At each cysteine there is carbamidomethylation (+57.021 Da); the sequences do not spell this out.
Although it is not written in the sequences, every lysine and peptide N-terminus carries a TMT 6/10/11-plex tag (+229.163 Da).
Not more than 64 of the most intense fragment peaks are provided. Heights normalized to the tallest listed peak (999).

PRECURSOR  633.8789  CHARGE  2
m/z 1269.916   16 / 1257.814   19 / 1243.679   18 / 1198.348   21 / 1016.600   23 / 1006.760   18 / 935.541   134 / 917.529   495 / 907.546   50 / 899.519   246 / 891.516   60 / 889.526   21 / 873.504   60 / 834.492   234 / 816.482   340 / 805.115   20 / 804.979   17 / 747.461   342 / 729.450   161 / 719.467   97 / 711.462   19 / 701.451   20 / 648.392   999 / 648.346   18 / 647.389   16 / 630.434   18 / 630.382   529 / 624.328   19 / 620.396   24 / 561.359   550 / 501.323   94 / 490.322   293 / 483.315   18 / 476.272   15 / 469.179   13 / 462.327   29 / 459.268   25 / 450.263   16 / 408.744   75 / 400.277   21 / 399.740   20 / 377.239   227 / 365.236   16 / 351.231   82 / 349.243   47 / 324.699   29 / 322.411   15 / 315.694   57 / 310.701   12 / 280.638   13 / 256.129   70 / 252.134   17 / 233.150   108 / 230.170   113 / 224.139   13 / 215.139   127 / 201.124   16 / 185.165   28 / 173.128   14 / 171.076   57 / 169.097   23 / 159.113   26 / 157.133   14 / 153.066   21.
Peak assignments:
- y2, 233.15
- b1, 377.24
- b2, 490.32
- b3, 561.36
- b4, 648.39
- b5, 747.46
- b6, 834.49
- b7, 935.54
- y2-H2O, 215.14
- b4-H2O, 630.38
- b5-H2O, 729.45
- b6-H2O, 816.48
- b7-H2O, 917.53
- b8-H2O, 1016.60
- a1, 349.24
- a2, 462.33
- a4, 620.40
- a5, 719.47
- a7, 907.55
- internal TV-CO, 173.13
- internal TV, 201.12
- intact tag, 230.17
Putative peptide: FLASVSTVLT
Posterior probability: 0.99
Close rivals: none close
Molecular formula: C56[13C]4H100N11[15N]O17
Error: -0.1 ppm
Share of listed intensity explained: 78%
Backbone bonds with an ion: 8 of 9
Source protein: Hemoglobin subunit alpha (HBA1, P69905)
Organism: Homo sapiens

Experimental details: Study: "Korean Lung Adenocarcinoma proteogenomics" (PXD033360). Sample species: Homo sapiens. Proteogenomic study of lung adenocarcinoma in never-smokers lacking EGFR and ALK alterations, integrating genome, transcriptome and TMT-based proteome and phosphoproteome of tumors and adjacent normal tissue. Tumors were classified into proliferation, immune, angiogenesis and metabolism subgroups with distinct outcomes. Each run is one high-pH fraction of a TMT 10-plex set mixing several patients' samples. Proteolytic enzyme: trypsin. Spectra were recorded on Q Exactive using HCD fragmentation.